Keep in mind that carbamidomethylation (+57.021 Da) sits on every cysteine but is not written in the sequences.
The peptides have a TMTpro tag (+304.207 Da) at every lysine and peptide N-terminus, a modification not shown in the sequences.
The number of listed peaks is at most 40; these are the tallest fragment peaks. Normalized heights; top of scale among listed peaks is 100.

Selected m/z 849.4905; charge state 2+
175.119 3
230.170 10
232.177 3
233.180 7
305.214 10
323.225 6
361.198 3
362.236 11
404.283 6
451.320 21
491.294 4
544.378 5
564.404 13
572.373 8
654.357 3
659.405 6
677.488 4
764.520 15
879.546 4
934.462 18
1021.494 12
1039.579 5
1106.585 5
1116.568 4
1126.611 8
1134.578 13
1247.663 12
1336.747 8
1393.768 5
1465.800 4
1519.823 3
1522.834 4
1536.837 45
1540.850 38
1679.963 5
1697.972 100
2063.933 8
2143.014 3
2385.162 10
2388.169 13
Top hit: GPLSCDSILK (confident, 99%)
Formula: C62[13C]14H130N14[15N]4O22S | Calculated monoisotopic mass: 1696.9679 Da | Intensity explained: 61% | Bonds covered: 8 of 9 | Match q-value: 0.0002 | From protein: Cyclin-G-associated kinase (Gak, P97874) | Protein's organism: Rattus norvegicus | Precursor neutral mass: 1696.966 Da | Order taken from the database: P2-L3
Peak identities: {"precursor+": 1697.97, "y1+": 451.32, "b6+": 934.46, "y4+": 764.52, "b8+": 1134.58, "y2+": 564.40, "b9+": 1247.66, "b7+": 1021.49, "b1+": 362.24, "intact tag": 305.21, "b3+": 572.37, "y7+": 1126.61, "y9+": 1336.75, "b4+": 659.41, "y6+": 1039.58, "a3+": 544.38, "a8+": 1106.59, "b8-H2O+": 1116.57, "y3+": 677.49, "y5+": 879.55}

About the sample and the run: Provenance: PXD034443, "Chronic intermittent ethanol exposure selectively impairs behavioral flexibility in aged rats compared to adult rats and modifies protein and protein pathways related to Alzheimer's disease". organism=Rattus norvegicus. The sample: material: hippocampus; time: aged (70 weeks old at start); tmt mix: ethanol gavage and water gavage rats; fraction: 8. Protein cleavage by trypsin. The instrument in this experiment was Q Exactive HF.